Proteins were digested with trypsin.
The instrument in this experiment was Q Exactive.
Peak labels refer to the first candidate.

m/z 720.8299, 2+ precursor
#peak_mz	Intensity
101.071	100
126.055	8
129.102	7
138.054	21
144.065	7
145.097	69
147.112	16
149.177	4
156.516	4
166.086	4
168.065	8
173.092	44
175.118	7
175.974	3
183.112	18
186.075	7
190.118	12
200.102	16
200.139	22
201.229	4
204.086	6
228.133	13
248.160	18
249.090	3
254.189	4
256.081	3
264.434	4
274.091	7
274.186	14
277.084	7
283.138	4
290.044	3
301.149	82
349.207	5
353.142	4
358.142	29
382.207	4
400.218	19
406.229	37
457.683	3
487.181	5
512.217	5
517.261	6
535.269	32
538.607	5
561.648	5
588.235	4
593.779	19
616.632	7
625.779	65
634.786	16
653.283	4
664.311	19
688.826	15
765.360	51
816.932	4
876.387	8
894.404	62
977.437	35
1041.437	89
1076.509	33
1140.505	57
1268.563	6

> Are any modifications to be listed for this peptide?
Yes. The peptide carries the following: oxidation on M5.

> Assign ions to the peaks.
* 147.11 = y1
* 248.16 = y2
* 349.21 = y3
* 406.23 = y4
* 535.27 = y5
* 664.31 = y6
* 765.36 = y7
* 894.40 = y8
* 1041.44 = y9
* 1140.51 = y10
* 1268.56 = y11
* 634.79 = y11++
* 173.09 = b2
* 301.15 = b3
* 400.22 = b4
* 129.10 = y1-H2O
* 517.26 = y5-H2O
* 876.39 = y8-H2O
* 977.44 = y9-CH4SO
* 512.22 = y9-H2O++
* 1076.51 = y10-CH4SO
* 625.78 = y11-H2O++
* 283.14 = b3-H2O
* 382.21 = b4-H2O
* 145.10 = a2
* 688.83 = precursor-CH4SO++
* 200.10 = internal-AQ
* 200.14 = internal-QV-CO
* 228.13 = internal-QV
* 249.09 = internal-M(+15.99)E-CO
* 277.08 = internal-M(+15.99)E
* 101.07 = immonium Q

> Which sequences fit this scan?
{"TAQVM(+15.99)ETEEGTTK": "99%"}

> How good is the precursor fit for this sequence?
The m/z should be 720.8298 in theory, so the error is +0.2 ppm.

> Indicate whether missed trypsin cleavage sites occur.
There are none.

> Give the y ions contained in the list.
y1, y2, y3, y4, y5, y6, y7, y8, y9, y10 and y11.

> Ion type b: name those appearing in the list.
b2, b3 and b4.